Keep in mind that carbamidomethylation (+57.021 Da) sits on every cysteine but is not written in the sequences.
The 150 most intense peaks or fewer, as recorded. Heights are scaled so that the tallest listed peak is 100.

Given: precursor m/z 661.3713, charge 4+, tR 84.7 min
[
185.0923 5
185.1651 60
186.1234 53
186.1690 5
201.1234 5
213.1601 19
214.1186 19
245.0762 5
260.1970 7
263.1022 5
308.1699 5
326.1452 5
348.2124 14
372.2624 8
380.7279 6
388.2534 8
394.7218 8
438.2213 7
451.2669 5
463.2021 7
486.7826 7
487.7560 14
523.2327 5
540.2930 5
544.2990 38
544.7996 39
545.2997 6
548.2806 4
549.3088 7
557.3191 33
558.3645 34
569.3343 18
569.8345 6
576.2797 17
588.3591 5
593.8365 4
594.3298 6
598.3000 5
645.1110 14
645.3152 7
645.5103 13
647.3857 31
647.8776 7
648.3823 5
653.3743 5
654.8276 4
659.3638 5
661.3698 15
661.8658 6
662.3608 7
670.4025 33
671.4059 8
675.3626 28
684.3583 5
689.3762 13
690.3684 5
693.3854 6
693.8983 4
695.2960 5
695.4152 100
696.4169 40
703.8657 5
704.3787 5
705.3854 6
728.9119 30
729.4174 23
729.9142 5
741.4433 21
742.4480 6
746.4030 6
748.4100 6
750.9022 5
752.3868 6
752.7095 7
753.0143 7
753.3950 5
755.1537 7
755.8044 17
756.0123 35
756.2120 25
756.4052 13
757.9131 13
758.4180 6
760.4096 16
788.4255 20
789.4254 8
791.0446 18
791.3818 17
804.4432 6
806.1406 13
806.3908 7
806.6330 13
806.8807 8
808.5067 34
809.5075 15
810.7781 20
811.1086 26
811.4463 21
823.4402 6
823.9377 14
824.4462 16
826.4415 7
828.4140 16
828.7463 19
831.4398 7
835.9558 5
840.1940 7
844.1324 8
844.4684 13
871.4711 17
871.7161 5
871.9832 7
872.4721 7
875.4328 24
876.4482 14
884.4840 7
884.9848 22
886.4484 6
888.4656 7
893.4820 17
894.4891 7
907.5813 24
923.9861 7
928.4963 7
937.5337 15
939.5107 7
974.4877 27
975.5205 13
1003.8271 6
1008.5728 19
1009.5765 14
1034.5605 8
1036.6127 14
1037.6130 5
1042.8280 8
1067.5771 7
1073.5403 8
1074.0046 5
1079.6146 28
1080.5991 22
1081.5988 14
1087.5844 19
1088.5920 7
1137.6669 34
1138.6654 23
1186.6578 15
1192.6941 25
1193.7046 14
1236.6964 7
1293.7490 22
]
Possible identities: {"IVSTHHLLADVYGVTEVLHGLQLK": 0.99}
Mods: none
Share of listed intensity explained: 42%
Backbone bonds with an ion: 17 of 23
From protein: PHD finger protein 20-like protein 1 (PHF20L1, A8MW92)
Position in protein: 768-791
Taxon: Homo sapiens
Neutral mass: 2641.456 Da
Residues the ladder does not order: I1-V2, S3-H6, G20-L21, L23-K24
Marked peaks:
185.1651: a(2)
186.1690: a(2) iso1
213.1601: b(2)
260.1970: y(2)
308.1699: internal LHG
326.1452: internal STH
348.2124: y(6)++
388.2534: y(3)
394.7218: b(7)++
451.2669: b(8)++
463.2021: internal STHH
486.7826: b(9)++
544.2990: b(10)++
544.7996: b(10)++ iso1
545.2997: b(10)++ iso2
558.3645: y(5)
569.3343: y(10)++
569.8345: y(10)++ iso1
593.8365: b(11)++
647.3857: y(12)++
661.3698: precursor++++
675.3626: b(6)
695.4152: y(6)
696.4169: y(6) iso1
703.8657: b(13)++
728.9119: y(13)++
729.4174: y(13)++ iso1
729.9142: y(13)++ iso2
808.5067: y(7)
809.5075: y(7) iso1
810.7781: y(22)+++
811.1086: y(22)+++ iso1
811.4463: y(22)+++ iso2
835.9558: y(15)++
871.4711: y(16)++
907.5813: y(8)
1036.6127: y(9)
1037.6130: y(9) iso1
1087.5844: b(10)
1088.5920: b(10) iso1
1137.6669: y(10)
1138.6654: y(10) iso1
1186.6578: b(11)
1293.7490: y(12)

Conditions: The sample under study is from Homo sapiens. The sample: strain: U2OS; treatment: untreated; time: 0 h; extract: His10-SUMO-2 conjugate purification (denaturing). Protein digestion was performed with trypsin. The technique used to fragment the peptides was HCD.